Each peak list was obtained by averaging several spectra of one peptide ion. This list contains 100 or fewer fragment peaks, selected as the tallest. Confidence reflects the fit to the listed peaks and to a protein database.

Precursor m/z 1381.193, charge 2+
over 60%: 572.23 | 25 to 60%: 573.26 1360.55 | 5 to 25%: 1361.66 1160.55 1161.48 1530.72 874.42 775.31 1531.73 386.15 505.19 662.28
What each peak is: 572.23 (y5), 1160.55 (y11), 1360.55 (y13), 1530.72 (y15), 505.19 (b4), 775.31 (b7), 874.42 (b8), 386.15 (y3-18), 573.26 (y5 iso1), 1361.66 (y13 iso1), 1531.73 (y15 iso1)
Top hit: YEIVNGVVEVEGITVESAAETPAEQK
Match confidence: 90%
Molecular formula: C120H193N29O45

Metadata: The biological material was derived from Zea mays. Ion dissociation was performed by HCD. Fragment m/z values are accurate only to about 0.5.